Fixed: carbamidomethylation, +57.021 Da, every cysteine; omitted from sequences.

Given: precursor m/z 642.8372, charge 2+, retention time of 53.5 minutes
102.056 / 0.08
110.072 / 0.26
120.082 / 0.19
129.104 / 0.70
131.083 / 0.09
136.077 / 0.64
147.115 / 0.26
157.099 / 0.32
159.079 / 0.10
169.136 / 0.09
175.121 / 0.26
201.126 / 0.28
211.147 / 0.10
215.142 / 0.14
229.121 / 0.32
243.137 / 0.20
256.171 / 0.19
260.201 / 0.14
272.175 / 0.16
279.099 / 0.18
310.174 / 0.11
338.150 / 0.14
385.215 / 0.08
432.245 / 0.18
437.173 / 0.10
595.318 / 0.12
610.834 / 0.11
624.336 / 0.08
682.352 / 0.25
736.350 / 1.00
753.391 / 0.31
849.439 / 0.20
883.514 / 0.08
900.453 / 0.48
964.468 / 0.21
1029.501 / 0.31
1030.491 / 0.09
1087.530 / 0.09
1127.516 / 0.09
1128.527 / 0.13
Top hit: GVVEFASYGDLK (99%)
Monoisotopic mass: 1283.6398 Da
Error: +15.6 ppm
Matched intensity: 57%
Species: Homo sapiens
Observed mass: 1283.660 Da
Specificity: one end was not made by the enzyme
Order taken from the database: G1-V2, G9-D10
Matched peaks: y1 +K = 147.115; y2 +L = 260.201; y4 +GD = 432.245; y5 +Y = 595.318; y6 +S = 682.352; y7 +A = 753.391; y8 +F = 900.453; y9 +E = 1029.501; b2 +GV = 157.099; b3 +V = 256.171; b4 +E = 385.215; a2 = 129.104; internal-AS-28 = 131.083; internal-AS = 159.079; internal-VE-28 = 201.126; internal-VE = 229.121; imm(E) = 102.056; imm(F) = 120.082; imm(Y) = 136.077

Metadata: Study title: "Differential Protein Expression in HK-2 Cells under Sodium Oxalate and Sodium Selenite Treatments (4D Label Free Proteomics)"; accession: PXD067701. The sample is from Homo sapiens. Recorded for this sample: strain: HK-2; material: cells. Proteolysis was carried out with trypsin. Spectra from Q Exactive, fragmentation method HCD.